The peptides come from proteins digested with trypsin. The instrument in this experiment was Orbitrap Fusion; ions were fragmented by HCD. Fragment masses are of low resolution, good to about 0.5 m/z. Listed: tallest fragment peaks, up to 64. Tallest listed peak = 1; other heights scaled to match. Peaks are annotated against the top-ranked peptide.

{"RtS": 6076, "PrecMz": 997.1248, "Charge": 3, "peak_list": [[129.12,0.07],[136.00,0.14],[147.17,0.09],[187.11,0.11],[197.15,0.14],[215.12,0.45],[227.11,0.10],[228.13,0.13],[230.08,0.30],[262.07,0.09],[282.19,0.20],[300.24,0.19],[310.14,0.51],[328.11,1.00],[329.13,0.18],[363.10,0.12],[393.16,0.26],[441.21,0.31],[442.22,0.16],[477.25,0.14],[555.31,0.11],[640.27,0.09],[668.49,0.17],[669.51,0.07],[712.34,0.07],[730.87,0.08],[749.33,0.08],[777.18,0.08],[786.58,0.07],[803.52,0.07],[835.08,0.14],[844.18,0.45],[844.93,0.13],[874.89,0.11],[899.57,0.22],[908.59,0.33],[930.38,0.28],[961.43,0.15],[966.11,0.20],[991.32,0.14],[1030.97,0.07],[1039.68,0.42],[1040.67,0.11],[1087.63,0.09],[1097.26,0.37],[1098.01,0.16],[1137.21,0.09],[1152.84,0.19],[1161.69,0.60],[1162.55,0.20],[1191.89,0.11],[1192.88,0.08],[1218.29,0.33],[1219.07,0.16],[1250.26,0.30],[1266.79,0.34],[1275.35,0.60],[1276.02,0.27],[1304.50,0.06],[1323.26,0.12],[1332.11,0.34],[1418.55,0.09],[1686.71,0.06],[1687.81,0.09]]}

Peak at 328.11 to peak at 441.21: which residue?
They sit 113.10 apart, and that matches leucine or isoleucine (L/I) (residue mass 113.08).

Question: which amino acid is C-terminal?
K, lysine.

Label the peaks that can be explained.
y1-H2O at 129.12 | imm. Y at 136.00 | y1 at 147.17 | a2 at 187.11 | b2-H2O at 197.15 | b2 at 215.12 | y2 at 262.07 | a3 at 300.24 | b3-H2O at 310.14 | b3 at 328.11 | y3 at 363.10 | b4 at 441.21 | y4 at 477.25 | b5 at 555.31 | y5 at 640.27 | b6 at 668.49 | b6 iso1 at 669.51 | y12++ at 730.87 | y6 at 803.52 | y14-H2O++ at 835.08 | y14++ at 844.18 | y15-H2O++ at 899.57 | y15++ at 908.59 | y16++ at 966.11 | y17++ at 1039.68 | y18++ at 1097.26 | y19++ at 1161.69 | y20++ at 1218.29 | y21++ at 1275.35 | y14 at 1686.71

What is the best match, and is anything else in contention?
{"[Acetyl]-ATLLNLEDFDEPETRPDTSYYNTDK": "99%"}

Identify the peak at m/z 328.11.
The annotation at m/z 328.11 is b3, which stands for the first 3 residues (ATL), charge 1+.